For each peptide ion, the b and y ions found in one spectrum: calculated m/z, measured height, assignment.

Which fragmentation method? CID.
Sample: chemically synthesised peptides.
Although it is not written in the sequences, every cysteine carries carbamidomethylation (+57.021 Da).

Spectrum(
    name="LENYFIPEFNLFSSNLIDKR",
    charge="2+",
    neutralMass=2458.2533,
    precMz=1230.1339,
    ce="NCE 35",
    peaks=[(1940.028, 20, "y16"), (1792.959, 61, "y15"), (1679.875, 999, "y14"), (1582.822, 20, "y13"), (1527.752, 10, "b12"), (1453.780, 81, "y12"), (1380.683, 20, "b11"), (1306.711, 81, "y11"), (1192.668, 40, "y10"), (1173.592, 10, "y19++"), (1109.071, 121, "y18++"), (1079.584, 81, "y9"), (1052.049, 40, "y17++"), (970.517, 50, "y16++"), (932.516, 91, "y8"), (896.983, 81, "y15++"), (845.484, 30, "y7"), (840.441, 141, "y14++"), (780.393, 71, "b6"), (758.452, 20, "y6"), (667.309, 61, "b5"), (520.240, 20, "b4"), (418.241, 10, "y3")]
)

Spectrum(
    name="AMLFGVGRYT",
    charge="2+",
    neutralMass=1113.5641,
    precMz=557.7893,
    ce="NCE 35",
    peaks=[(995.513, 280, "b9"), (912.494, 310, "y8"), (832.450, 390, "b8"), (799.410, 729, "y7"), (676.349, 80, "b7"), (652.341, 999, "y6"), (619.327, 639, "b6"), (595.320, 230, "y5"), (522.271, 100, "y9++"), (520.259, 320, "b5"), (498.260, 549, "b9++"), (496.251, 989, "y4"), (463.237, 370, "b4"), (456.751, 480, "y8++"), (439.230, 180, "y3"), (416.729, 210, "b8++"), (400.208, 40, "y7++"), (326.674, 20, "y6++"), (316.169, 340, "b3"), (298.164, 20, "y5++"), (283.129, 160, "y2"), (203.085, 180, "b2")]
)

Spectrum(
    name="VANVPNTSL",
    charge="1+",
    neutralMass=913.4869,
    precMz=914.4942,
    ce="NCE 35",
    peaks=[(783.400, 140, "b8"), (744.389, 40, "y7"), (696.367, 100, "b7"), (630.346, 60, "y6"), (595.320, 20, "b6"), (531.277, 999, "y5"), (384.224, 20, "b4"), (285.156, 10, "b3")]
)

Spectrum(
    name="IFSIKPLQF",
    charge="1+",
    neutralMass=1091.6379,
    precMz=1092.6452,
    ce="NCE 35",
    peaks=[(979.561, 50, "y8"), (927.566, 999, "b8"), (832.493, 290, "y7"), (799.508, 360, "b7"), (745.461, 160, "y6"), (686.424, 80, "b6"), (632.377, 490, "y5"), (589.371, 170, "b5"), (504.282, 390, "y4"), (461.276, 140, "b4"), (407.229, 10, "y3"), (348.192, 140, "b3")]
)